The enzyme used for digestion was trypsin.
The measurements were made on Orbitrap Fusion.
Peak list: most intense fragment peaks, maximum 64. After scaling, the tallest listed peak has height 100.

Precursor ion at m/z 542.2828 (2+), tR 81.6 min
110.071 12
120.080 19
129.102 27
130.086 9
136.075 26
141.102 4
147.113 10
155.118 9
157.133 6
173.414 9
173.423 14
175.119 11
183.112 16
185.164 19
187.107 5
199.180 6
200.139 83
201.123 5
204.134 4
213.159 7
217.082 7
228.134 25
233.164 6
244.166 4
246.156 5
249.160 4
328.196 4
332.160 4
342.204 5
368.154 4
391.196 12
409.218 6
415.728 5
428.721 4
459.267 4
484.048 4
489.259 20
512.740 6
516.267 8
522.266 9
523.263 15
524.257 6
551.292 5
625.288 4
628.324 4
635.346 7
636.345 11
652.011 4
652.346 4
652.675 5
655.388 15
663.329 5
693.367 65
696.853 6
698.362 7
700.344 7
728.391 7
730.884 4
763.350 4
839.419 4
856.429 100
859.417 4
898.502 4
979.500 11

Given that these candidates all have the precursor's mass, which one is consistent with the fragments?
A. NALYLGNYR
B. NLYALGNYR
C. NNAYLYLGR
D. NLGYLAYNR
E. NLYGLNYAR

E; NLYGLNYAR.

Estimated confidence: secure
Peak assignments: 856.429 is y7 | 200.139 is a2 | 693.367 is y6 | 136.075 is immonium Y | 228.134 is b2 | 523.263 is y4 | 391.196 is b3 | 175.119 is y1 | 636.345 is y5 | 409.218 is y3 | 246.156 is y2 | 428.721 is y7++